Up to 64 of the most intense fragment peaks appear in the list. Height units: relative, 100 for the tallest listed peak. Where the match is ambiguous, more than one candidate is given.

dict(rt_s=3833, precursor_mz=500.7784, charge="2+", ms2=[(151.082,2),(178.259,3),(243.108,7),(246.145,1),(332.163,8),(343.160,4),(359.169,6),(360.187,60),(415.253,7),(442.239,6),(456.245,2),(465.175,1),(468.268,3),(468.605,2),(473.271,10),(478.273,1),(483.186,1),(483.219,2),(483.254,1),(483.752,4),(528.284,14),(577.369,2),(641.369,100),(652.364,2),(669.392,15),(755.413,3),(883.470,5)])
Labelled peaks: 246.145 y(2) | 360.187 y(3) | 473.271 y(4) | 669.392 y(6) | 332.163 b(3) | 528.284 b(5) | 641.369 b(6) | 755.413 b(7) | 883.470 b(8) | 343.160 y(3)-NH3 | 456.245 y(4)-NH3 | 652.364 y(6)-NH3 | 577.369 b(6)-CH4SO | 243.108 int. NQ
Proposed peptide: ALM[Oxidation]PVLNQV [very high, 99%]
Modifications: oxidation on M3 | Precursor error: -0.1 ppm | Explained intensity: 86% | Bond coverage: 5 of 8 | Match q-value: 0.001 | Source protein: Exosome complex component MTR3 (EXOSC6, Q5RKV6) | Taxon: Homo sapiens | Precursor neutral mass: 999.542 Da

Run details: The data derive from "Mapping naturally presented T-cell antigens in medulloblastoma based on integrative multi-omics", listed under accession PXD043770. Biological source: Homo sapiens. Recorded for this sample: material: brain tumor tissue; clinical group: medulloblastoma; extract: HLA class I immunoprecipitation (W6/32). No protease was used to prepare these peptides. The instrument was Orbitrap Fusion Lumos, and the fragmentation method was CID.